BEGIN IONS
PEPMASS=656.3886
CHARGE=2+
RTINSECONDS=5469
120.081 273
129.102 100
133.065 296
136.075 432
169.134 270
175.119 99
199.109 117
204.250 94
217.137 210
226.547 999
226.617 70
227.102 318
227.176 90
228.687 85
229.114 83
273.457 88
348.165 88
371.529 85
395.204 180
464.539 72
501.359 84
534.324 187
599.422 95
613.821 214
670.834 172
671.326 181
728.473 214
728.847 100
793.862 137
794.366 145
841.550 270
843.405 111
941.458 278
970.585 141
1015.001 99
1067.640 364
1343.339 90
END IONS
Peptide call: IMPEIEVLIVR
Chance of being right: 99%
PTMs: none; Monoisotopic mass: 1310.7632 Da; Precursor mass error: -0.4 ppm; Intensity explained: 23%; Bonds covered: 6 of 10; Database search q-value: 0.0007; Protein's organism: Fervidobacterium changbaicum; Measured neutral mass: 1310.763 Da; Stretches of unproven order: I1-M2, V7-V10
Peak assignments: 1067.640: y9+; 841.550: y7+; 728.473: y6+; 217.137: a2+; 534.324: y9++; 970.585: y8+; 175.119: y1+; 599.422: y5+

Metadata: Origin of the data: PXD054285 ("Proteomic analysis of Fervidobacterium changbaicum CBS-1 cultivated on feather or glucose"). The sample was taken from Fervidobacterium changbaicum. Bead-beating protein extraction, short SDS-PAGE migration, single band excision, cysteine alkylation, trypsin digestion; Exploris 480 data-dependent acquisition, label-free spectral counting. Sample details: strain: CBS-1; genome: CP026721. The peptides come from proteins digested with trypsin. Instrument | Orbitrap Exploris 480.